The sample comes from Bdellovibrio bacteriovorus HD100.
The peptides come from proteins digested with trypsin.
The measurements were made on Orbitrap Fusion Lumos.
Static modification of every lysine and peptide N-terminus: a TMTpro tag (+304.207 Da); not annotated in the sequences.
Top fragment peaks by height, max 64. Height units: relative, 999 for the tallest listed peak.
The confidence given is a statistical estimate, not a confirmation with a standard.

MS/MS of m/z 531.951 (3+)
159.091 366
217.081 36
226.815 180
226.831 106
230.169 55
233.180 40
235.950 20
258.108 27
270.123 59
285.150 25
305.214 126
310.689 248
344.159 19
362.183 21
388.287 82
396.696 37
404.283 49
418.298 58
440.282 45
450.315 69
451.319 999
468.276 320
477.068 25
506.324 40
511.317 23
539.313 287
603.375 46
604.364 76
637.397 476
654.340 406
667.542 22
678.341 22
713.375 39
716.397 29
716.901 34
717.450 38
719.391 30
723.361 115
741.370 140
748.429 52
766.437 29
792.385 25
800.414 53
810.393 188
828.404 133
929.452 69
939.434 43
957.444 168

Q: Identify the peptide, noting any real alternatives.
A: YADSSEWK (0.99)

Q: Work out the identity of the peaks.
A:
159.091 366 immonium W
217.081 36 int SE
226.815 180 ?
226.831 106 ?
230.169 55 ?
233.180 40 ?
235.950 20 ?
258.108 27 ?
270.123 59 ?
285.150 25 ?
305.214 126 whole tag
310.689 248 y(2)-NH3^2
344.159 19 ?
362.183 21 ?
388.287 82 ?
396.696 37 ?
404.283 49 ?
418.298 58 ?
440.282 45 a(1)
450.315 69 ?
451.319 999 y(1)
468.276 320 b(1)
477.068 25 ?
506.324 40 ?
511.317 23 a(2)
539.313 287 b(2)
603.375 46 ?
604.364 76 ?
637.397 476 y(2)
654.340 406 b(3)
667.542 22 ?
678.341 22 ?
713.375 39 a(4)
716.397 29 ?
716.901 34 ?
717.450 38 ?
719.391 30 ?
723.361 115 b(4)-H2O
741.370 140 b(4)
748.429 52 y(3)-H2O
766.437 29 y(3)
792.385 25 ?
800.414 53 a(5)
810.393 188 b(5)-H2O
828.404 133 b(5)
929.452 69 a(6)
939.434 43 b(6)-H2O
957.444 168 b(6)